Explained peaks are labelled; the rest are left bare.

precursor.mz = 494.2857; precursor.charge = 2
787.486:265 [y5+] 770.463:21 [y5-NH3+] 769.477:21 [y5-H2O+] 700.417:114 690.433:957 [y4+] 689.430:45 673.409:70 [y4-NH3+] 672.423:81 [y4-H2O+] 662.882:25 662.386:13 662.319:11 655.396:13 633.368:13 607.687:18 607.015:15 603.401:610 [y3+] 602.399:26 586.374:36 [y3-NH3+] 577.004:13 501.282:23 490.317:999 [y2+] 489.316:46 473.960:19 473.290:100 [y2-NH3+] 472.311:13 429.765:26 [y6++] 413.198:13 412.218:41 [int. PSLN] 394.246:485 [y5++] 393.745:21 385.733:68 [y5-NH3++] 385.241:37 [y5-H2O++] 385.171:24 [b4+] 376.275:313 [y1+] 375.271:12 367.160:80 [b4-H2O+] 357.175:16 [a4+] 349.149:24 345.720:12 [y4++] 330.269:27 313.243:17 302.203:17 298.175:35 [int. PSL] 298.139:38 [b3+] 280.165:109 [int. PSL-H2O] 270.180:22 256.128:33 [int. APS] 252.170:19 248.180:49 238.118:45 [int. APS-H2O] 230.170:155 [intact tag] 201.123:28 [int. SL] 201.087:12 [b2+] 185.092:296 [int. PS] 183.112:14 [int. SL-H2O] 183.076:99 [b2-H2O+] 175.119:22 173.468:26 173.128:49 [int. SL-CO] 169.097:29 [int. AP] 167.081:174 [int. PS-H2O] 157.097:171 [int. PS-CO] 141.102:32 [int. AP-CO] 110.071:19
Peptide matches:
- (ac)-SAPSLNK(tmt) [99%]
Explained intensity: 89% | Protein match: 40S ribosomal protein S7 (CTHT_0021240, G0S8C4) | Position in protein: 2-8 | Precursor neutral mass: 986.557 Da | Stretches of unproven order: none

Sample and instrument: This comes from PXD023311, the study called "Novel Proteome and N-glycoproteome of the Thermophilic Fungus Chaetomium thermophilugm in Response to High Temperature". The sample was sourced from Thermochaetoides thermophila. Recorded for this sample: strain: CGMCC 3.17990; material: mycelium; medium: CCM medium; time: 3 days growth; temperature: 30, 50 and 55 °C mixed in one TMT set; fraction: 17. Proteins were subjected to digestion with trypsin. These are HCD spectra acquired on Q Exactive Plus.